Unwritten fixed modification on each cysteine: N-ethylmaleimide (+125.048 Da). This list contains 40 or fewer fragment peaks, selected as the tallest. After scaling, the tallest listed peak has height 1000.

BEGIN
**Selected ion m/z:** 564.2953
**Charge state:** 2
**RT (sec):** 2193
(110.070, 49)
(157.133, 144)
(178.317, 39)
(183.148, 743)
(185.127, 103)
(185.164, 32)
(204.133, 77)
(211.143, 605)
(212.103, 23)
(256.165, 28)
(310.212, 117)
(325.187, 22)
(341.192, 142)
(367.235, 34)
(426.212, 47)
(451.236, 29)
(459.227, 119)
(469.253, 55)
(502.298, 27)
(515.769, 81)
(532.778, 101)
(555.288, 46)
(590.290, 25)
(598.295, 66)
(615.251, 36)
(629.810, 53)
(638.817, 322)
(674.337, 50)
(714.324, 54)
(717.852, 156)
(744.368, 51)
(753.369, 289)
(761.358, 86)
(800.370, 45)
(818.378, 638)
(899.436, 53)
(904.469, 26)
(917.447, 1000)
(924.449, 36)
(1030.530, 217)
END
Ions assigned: 110.070 -> immonium H, 183.148 -> a2, 204.133 -> y2, 211.143 -> b2, 310.212 -> b3, 341.192 -> y3, 367.235 -> b4, 459.227 -> y8²⁺, 469.253 -> y4, 515.769 -> y9²⁺, 555.288 -> p-H2O²⁺, 598.295 -> y5, 761.358 -> y6, 800.370 -> y7-H2O, 818.378 -> y7, 899.436 -> y8-H2O, 917.447 -> y8, 924.449 -> b8, 1030.530 -> y9
Likeliest peptide: PLVGYEQHGK [near certain]
Molecular formula: C51H78N14O15
Share of listed intensity explained: 72%
Cleavages seen: 8 of 9
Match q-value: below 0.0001
Precursor neutral mass: 1126.576 Da
Order taken from the database: G9-K10

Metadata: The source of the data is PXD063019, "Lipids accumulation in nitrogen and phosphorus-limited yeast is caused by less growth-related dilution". Organisms in this study: Yarrowia lipolytica and Rhodotorula toruloides. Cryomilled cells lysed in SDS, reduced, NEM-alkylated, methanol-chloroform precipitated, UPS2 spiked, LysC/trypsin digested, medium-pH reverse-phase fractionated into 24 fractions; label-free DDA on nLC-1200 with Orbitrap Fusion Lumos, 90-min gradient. Sample conditions: strain: IFO0880; material: cells; method: label-free data-dependent acquisition, Orbitrap Fusion Lumos. The digest was prepared with trypsin. The technique used to fragment the peptides was HCD.